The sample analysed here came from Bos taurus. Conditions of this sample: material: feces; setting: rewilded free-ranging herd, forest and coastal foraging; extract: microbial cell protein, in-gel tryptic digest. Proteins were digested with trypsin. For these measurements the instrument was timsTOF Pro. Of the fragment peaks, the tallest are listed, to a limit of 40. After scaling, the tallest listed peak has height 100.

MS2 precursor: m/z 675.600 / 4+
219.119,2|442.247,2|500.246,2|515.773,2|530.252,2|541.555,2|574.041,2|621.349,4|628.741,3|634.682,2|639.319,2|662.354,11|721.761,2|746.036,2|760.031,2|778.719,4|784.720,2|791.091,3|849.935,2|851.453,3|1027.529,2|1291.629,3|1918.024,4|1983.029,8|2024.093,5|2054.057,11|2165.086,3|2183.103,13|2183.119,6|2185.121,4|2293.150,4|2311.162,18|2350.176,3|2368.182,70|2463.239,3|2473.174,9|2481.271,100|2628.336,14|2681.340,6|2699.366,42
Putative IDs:
  AFLGQEAGNLADLKERM[Oxidation]DYLSTLK - 0.90
Mods: oxidation on M17
Molecular formula: C118H191N31O39S
Matched intensity: 77%
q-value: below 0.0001
Order not fixed by the main ion series: G8-L10, A11-K24
Peak labels:
219.119,2 <n/a>|442.247,2 <n/a>|500.246,2 <b5-NH3>|515.773,2 <n/a>|530.252,2 <n/a>|541.555,2 <n/a>|574.041,2 <n/a>|621.349,4 <n/a>|628.741,3 <n/a>|634.682,2 <n/a>|639.319,2 <n/a>|662.354,11 <n/a>|721.761,2 <n/a>|746.036,2 <n/a>|760.031,2 <n/a>|778.719,4 <n/a>|784.720,2 <n/a>|791.091,3 <n/a>|849.935,2 <y14++>|851.453,3 <n/a>|1027.529,2 <y18++>|1291.629,3 <n/a>|1918.024,4 <n/a>|1983.029,8 <y17>|2024.093,5 <n/a>|2054.057,11 <y18>|2165.086,3 <y19-H2O>|2183.103,13 <y19>|2183.119,6 <n/a>|2185.121,4 <n/a>|2293.150,4 <y20-H2O>|2311.162,18 <y20>|2350.176,3 <y21-H2O>|2368.182,70 <y21>|2463.239,3 <y22-H2O>|2473.174,9 <n/a>|2481.271,100 <y22>|2628.336,14 <y23>|2681.340,6 <n/a>|2699.366,42 <precursor>